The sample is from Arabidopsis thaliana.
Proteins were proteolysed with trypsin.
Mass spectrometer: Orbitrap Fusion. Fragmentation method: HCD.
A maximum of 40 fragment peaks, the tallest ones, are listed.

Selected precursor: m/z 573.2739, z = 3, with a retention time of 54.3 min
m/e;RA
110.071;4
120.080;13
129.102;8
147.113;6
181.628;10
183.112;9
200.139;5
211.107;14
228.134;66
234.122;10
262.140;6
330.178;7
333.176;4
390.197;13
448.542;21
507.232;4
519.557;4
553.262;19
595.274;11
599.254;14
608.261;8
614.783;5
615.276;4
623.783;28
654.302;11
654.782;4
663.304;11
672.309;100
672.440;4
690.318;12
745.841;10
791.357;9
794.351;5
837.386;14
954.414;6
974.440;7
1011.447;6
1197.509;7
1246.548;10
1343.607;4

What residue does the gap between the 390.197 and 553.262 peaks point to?
Delta = 163.065; match: tyrosine (Y) (residue mass 163.063).

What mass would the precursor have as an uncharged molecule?
Mass (neutral) 1716.800 Da, computed as (m/z − 1.00728) × 3.

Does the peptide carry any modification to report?
None.

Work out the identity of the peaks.
147.113 → y1 +K
262.140 → y2 +D
333.176 → y3 +A
390.197 → y4 +G
553.262 → y5 +Y
690.318 → y6 +H
837.386 → y7 +F
974.440 → y8 +H
595.274 → y11 2+ +GGT
1246.548 → y12 +G
623.783 → y12 2+
1343.607 → y13 +P
672.309 → y13 2+
448.542 → y13 3+
745.841 → y14 2+ +F
228.134 → b2 +IN
129.102 → y1-H2O
614.783 → y12-H2O 2+
663.304 → y13-H2O 2+
794.351 → y15-NH3 2+
211.107 → b2-NH3
200.139 → a2
507.232 → int PGGGTH
110.071 → imm(H)
120.080 → imm(F)

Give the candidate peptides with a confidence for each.
#1 INFPGGGTHFHYGADK | 99%